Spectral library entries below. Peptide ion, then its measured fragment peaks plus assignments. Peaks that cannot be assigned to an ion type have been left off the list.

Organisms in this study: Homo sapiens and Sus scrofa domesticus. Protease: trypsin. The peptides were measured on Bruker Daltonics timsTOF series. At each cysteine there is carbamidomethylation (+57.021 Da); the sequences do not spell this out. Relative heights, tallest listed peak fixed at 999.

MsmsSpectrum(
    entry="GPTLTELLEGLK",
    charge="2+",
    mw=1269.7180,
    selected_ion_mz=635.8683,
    ms2=[(238.114,96,"b3-18"),(256.127,180,"b3"),(300.156,56,"LEG internal"),(317.218,128,"y3"),(341.218,111,"a4"),(344.183,90,"LTE internal"),(351.200,88,"b4-18"),(369.220,113,"b4"),(428.245,49,"y4-18"),(442.267,82,"a5"),(446.257,238,"y4"),(451.760,41,"y8^2"),(452.248,61,"b5-18"),(470.261,96,"b5"),(499.799,29,"y9-17^2"),(549.826,431,"y10-18^2"),(559.345,348,"y5"),(607.361,113,"y11^2"),(626.859,127,"precursor-18^2"),(672.429,351,"y6"),(694.377,32,"b7-18"),(783.473,46,"y7-18"),(801.478,523,"y7"),(884.511,33,"y8-18"),(902.519,999,"y8"),(1015.604,382,"y9"),(1116.666,175,"y10")]
)
Confidence in the match: very strong

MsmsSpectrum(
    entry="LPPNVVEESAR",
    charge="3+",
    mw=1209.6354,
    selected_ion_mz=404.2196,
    ms2=[(309.159,81,"PPN internal"),(316.158,43,"y3-17"),(333.192,107,"y3"),(408.226,177,"PPNV internal"),(422.244,124,"b4"),(444.222,42,"y4-18"),(462.233,348,"y4"),(493.315,161,"a5"),(504.274,25,"b5-17"),(507.297,90,"PPNVV internal"),(521.310,292,"b5"),(573.263,221,"y5-18"),(591.280,999,"y5"),(620.390,31,"b6"),(672.347,27,"y6-18"),(690.343,103,"y6")]
)
Confidence in the match: very strong